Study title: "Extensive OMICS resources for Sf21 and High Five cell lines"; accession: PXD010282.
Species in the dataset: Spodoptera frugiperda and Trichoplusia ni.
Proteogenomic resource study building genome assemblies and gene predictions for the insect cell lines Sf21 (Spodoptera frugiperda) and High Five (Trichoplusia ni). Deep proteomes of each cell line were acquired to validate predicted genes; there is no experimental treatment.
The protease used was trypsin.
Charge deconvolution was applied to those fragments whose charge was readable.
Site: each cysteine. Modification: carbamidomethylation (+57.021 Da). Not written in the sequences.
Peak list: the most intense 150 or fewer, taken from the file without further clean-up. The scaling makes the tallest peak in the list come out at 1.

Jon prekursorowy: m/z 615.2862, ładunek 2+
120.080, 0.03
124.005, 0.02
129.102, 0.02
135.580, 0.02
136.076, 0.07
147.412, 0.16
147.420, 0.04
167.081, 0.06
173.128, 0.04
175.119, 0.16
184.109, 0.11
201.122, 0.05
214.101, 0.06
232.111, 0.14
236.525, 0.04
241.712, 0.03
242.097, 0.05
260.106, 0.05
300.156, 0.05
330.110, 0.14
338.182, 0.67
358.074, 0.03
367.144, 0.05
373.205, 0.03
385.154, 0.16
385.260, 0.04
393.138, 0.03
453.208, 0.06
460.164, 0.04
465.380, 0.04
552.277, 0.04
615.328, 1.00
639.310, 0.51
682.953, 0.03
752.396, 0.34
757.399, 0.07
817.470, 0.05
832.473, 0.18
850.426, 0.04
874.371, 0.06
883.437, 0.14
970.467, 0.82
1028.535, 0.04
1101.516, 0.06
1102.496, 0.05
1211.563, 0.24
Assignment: QMSMLSVDYR
Reliability: confident, 99%
Elemental formula: C51H84N14O17S2
Mass error: -0.1 ppm
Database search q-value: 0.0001
Precursor neutral mass: 1228.558 Da
Explained peaks:
m/z 970.467: y8
m/z 338.182: y2
m/z 639.310: y5
m/z 752.396: y6
m/z 175.119: y1
m/z 232.111: a2
m/z 883.437: y7
m/z 330.110: b3-NH3
m/z 136.076: immonium Y
m/z 1101.516: y9
m/z 453.208: y3
m/z 201.122: internal LS
m/z 242.097: b2-H2O
m/z 260.106: b2
m/z 173.128: internal LS-CO
m/z 552.277: y4
m/z 460.164: b4-H2O